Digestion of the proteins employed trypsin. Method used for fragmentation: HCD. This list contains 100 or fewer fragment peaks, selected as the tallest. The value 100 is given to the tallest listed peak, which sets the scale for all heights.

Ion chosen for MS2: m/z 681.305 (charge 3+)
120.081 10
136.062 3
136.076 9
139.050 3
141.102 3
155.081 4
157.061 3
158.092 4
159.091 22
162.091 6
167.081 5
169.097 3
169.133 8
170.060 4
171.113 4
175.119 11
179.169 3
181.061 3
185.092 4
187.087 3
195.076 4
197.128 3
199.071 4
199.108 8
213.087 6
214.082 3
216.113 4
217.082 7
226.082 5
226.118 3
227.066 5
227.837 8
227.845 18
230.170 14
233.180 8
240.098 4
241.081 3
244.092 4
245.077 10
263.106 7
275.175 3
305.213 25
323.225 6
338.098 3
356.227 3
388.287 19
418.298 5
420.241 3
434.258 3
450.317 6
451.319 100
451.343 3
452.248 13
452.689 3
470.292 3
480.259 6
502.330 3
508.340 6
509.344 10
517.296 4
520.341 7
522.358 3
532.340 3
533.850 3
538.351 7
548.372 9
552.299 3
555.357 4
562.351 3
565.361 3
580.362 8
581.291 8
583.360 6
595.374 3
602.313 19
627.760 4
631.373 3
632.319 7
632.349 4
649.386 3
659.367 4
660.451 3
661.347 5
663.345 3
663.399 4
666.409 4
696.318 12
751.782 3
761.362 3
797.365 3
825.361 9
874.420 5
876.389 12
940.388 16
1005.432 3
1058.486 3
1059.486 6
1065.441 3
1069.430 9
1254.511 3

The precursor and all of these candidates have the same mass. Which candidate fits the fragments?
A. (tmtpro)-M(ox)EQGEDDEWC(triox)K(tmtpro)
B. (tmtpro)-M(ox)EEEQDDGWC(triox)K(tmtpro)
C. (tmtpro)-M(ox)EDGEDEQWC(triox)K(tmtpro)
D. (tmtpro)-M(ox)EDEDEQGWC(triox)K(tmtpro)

(D)
The matched b and y ions number 5 for A, 5 for B, 6 for C and 9 for D.

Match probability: 0.90
Peak annotations: 451.319 = y1+; 602.313 = y2+; 452.248 = b1+; 581.291 = b2+; 696.318 = b3+; 825.361 = b4+; 940.388 = b5+; 1069.430 = b6+; 1254.511 = b8+; 517.296 = b2-CH4SO+; 632.319 = b3-CH4SO+; 761.362 = b4-CH4SO+; 876.389 = b5-CH4SO+; 1005.432 = b6-CH4SO+; 797.365 = a4+; 159.091 = imm W; 305.213 = intact tag